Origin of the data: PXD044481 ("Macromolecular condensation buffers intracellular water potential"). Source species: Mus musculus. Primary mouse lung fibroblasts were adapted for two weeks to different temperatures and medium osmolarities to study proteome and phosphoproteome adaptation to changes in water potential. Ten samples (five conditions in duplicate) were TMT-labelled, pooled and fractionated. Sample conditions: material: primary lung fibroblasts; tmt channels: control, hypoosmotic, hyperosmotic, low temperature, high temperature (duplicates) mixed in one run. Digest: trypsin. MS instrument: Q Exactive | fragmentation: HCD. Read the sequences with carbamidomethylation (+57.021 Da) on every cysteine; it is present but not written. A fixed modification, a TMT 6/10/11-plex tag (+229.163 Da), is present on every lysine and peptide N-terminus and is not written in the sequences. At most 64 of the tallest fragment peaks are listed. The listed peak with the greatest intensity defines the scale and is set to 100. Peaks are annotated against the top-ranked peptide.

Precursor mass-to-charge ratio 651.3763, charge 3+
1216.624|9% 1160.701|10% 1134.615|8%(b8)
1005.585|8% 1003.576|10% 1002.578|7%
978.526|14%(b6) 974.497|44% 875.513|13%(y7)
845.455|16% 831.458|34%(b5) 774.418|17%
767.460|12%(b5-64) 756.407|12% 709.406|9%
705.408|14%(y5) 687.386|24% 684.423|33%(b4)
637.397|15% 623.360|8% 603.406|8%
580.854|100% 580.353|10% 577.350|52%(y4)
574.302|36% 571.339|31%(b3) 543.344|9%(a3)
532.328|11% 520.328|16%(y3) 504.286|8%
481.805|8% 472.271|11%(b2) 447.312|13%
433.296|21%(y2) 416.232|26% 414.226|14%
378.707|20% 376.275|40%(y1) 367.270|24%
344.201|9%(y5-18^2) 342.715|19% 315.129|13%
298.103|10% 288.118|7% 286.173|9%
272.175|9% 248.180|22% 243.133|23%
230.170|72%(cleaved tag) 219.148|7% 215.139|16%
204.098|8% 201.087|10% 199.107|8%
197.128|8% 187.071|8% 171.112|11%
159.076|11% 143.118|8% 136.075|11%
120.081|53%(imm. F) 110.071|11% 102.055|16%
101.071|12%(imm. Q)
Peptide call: QNVIM[Oxidation]FVGLQGSGK
Posterior probability: 0.90
Alternative assignments: none found
Modifications: oxidation on M5
Theoretical neutral mass: 1951.0967 Da
Precursor mass error: +5.3 ppm
Explained intensity: 39%
Cleavages seen: 12 of 13
Observed mass: 1951.107 Da
Order taken from the database: Q1-N2